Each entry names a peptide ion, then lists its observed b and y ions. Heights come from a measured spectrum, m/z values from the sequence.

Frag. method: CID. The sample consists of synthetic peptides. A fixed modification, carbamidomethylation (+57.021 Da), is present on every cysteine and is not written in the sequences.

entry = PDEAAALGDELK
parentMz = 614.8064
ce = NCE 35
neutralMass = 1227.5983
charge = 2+
{213.087, 21} b2
{260.197, 10} y2
{337.690, 3} y6 2+
{342.130, 31} b3
{373.208, 5} y7 2+
{389.239, 12} y3
{408.727, 4} y8 2+
{413.167, 40} b4
{444.245, 6} y9 2+
{484.204, 34} b5
{504.266, 12} y4
{555.241, 97} b6
{561.288, 100} y5
{566.280, 14} y11 2+
{668.325, 33} b7
{674.372, 60} y6
{725.346, 9} b8
{745.409, 93} y7
{816.446, 80} y8
{840.373, 15} b9
{887.483, 47} y9
{969.416, 10} b10
{1016.526, 41} y10
{1082.500, 6} b11
{1131.553, 16} y11

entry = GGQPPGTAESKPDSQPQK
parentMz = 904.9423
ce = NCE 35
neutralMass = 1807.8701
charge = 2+
{372.224, 7} y3
{587.315, 9} y5
{666.321, 1} b8
{783.892, 100} y15 2+
{795.363, 3} b9
{799.394, 9} y7
{831.890, 2} b17 2+
{847.921, 1} y16 2+
{882.395, 1} b10
{927.489, 1} y8
{1010.490, 2} b11
{1014.521, 6} y9
{1143.564, 3} y10
{1214.601, 4} y11
{1222.570, 9} b13
{1315.649, 1} y12
{1437.661, 5} b15
{1469.723, 4} y14
{1566.776, 2} y15

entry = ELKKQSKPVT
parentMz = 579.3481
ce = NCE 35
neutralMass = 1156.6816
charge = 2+
{316.187, 50} y3
{458.285, 42} y8 2+
{470.285, 17} b8 2+
{499.324, 25} b4
{514.827, 58} y9 2+
{519.819, 100} b9 2+
{531.314, 25} y5
{659.372, 8} y6
{787.467, 50} y7
{842.509, 75} b7

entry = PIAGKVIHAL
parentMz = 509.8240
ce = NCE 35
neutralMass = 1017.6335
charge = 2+
{203.139, 4} y2
{211.144, 30} b2
{276.679, 3} y5 2+
{282.181, 10} b3
{339.203, 3} b4
{340.198, 14} y3
{340.726, 3} y6 2+
{404.756, 22} y8 2+
{408.758, 34} b8 2+
{444.277, 100} b9 2+
{453.282, 41} y4
{461.298, 12} y9 2+
{467.298, 16} b5
{552.350, 4} y5
{566.366, 4} b6
{679.450, 10} b7
{680.445, 8} y6
{737.467, 16} y7
{808.504, 89} y8
{816.509, 12} b8
{887.546, 5} b9
{921.588, 3} y9

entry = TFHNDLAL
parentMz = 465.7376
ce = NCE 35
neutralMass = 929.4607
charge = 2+
{132.102, 3} y1
{203.139, 19} y2
{316.223, 1} y3
{364.672, 2} b6 2+
{386.182, 29} b3
{400.190, 40} b7 2+
{431.250, 1} y4
{615.252, 3} b5
{682.352, 2} y6
{728.336, 37} b6
{799.373, 100} b7

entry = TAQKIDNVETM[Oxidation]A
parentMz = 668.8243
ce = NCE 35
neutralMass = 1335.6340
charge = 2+
{237.090, 20} y2
{301.151, 2} b3
{329.182, 3} b6 2+
{338.138, 45} y3
{386.203, 2} b7 2+
{429.246, 8} b4
{435.738, 2} b8 2+
{467.181, 38} y4
{500.259, 12} b9 2+
{518.753, 27} y9 2+
{542.330, 35} b5
{550.783, 11} b10 2+
{566.249, 28} y5
{582.782, 36} y10 2+
{618.300, 7} y11 2+
{624.300, 72} b11 2+
{657.357, 18} b6
{680.292, 9} y6
{771.400, 18} b7
{795.319, 19} y7
{870.468, 100} b8
{908.403, 11} y8
{999.511, 63} b9
{1036.498, 11} y9
{1100.558, 34} b10
{1164.557, 3} y10